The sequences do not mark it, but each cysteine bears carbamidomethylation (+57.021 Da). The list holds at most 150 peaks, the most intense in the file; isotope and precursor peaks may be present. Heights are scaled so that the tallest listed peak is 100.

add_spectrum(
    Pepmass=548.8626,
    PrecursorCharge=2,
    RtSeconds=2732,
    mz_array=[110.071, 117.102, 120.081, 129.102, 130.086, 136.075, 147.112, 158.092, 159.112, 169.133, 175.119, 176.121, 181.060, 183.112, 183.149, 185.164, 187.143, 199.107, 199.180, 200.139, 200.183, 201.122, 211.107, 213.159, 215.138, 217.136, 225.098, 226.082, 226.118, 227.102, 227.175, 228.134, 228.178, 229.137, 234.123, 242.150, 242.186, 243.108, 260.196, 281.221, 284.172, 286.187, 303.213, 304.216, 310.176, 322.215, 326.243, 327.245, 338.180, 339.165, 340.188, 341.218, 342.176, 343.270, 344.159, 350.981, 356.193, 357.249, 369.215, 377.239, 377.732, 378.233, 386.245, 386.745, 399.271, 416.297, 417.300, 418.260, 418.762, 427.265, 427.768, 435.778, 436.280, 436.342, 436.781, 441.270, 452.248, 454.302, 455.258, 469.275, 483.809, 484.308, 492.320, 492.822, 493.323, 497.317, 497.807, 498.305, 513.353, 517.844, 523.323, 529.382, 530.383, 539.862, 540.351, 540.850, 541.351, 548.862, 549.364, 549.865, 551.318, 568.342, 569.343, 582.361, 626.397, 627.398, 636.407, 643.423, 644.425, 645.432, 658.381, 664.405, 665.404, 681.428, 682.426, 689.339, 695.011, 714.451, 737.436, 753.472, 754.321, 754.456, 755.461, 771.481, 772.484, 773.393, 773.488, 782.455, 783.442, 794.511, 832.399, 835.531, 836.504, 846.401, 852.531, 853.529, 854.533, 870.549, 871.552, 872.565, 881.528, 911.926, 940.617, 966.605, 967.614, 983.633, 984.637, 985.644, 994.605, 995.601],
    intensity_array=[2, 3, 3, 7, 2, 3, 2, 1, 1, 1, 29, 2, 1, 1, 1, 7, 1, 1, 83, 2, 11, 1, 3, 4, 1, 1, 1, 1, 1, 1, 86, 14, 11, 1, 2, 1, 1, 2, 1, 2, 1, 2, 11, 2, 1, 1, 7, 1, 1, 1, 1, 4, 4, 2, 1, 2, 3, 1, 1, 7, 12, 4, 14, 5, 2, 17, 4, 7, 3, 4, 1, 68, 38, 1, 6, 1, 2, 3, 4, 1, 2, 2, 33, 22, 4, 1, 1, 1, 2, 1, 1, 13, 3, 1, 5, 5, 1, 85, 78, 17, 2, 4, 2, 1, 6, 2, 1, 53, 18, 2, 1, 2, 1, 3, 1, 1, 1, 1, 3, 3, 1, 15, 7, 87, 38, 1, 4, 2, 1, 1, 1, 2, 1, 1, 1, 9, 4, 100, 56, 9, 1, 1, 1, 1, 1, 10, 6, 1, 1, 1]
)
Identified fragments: 158.092 -> y1-NH3+ | 175.119 -> y1+ | 176.121 -> y1+ M+1 | 185.164 -> int(LV-CO) | 199.180 -> a2+ | 200.139 -> int(VQ-CO) | 200.183 -> a2+ M+1 | 213.159 -> int(LV) | 227.175 -> b2+ | 228.134 -> int(VQ) | 228.178 -> b2+ M+1 | 229.137 -> int(VQ) M+1 | 242.186 -> int(LK) | 243.108 -> int(QN) | 286.187 -> y2-NH3+ | 303.213 -> y2+ | 304.216 -> y2+ M+1 | 322.215 -> y5++ | 326.243 -> b3+ | 327.245 -> b3+ M+1 | 341.218 -> int(LVQ) | 342.176 -> int(VQN) | 356.193 -> int(QNI) | 377.732 -> y6-NH3++ | 378.233 -> y6-NH3++ M+1 | 386.245 -> y6++ | 386.745 -> y6++ M+1 | 399.271 -> y3-NH3+ | 416.297 -> y3+ | 417.300 -> y3+ M+1 | 427.265 -> y7-NH3++ | 427.768 -> y7-NH3++ M+1 | 435.778 -> y7++ | 436.280 -> y7++ M+1 | 436.781 -> y7++ M+2 | 454.302 -> b4+ | 455.258 -> int(LVQN) | 469.275 -> int(QNIL) | 483.809 -> y8-NH3++ | 484.308 -> y8-NH3++ M+1 | 492.320 -> y8++ | 492.822 -> y8++ M+1 | 493.323 -> y8++ M+2 | 529.382 -> y4+ | 530.383 -> y4+ M+1 | 539.862 -> parent-H2O++ | 540.351 -> parent-NH3++ | 540.850 -> parent-NH3++ M+1 | 541.351 -> parent-NH3++ M+2 | 548.862 -> parent++ | 549.364 -> parent++ M+1 | 549.865 -> parent++ M+2 | 551.318 -> b5-NH3+ | 568.342 -> b5+ | 569.343 -> b5+ M+1 | 626.397 -> y5-NH3+ | 627.398 -> y5-NH3+ M+1 | 643.423 -> y5+ | 644.425 -> y5+ M+1 | 645.432 -> y5+ M+2 | 664.405 -> b6-NH3+ | 665.404 -> b6-NH3+ M+1 | 681.428 -> b6+ | 682.426 -> b6+ M+1 | 754.456 -> y6-NH3+ | 755.461 -> y6-NH3+ M+1 | 771.481 -> y6+ | 772.484 -> y6+ M+1 | 773.488 -> y6+ M+2 | 794.511 -> b7+ | 853.529 -> y7-NH3+ | 854.533 -> y7-NH3+ M+1 | 870.549 -> y7+ | 871.552 -> y7+ M+1 | 966.605 -> y8-NH3+ | 967.614 -> y8-NH3+ M+1 | 983.633 -> y8+ | 984.637 -> y8+ M+1 | 985.644 -> y8+ M+2
Interpretation: LLVQNILKR (almost certain, 99%)
PTMs: none
Formula: C50H93N15O12
Backbone bonds with an ion: 8 of 8
Source protein: Ephexin-1 (NGEF, Q8N5V2)
Location: 421-429
Neutral mass: 1095.711 Da
Stretches of unproven order: none

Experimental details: Sample source (organism): Homo sapiens. Cleavage enzyme: trypsin. Fragmentation = HCD.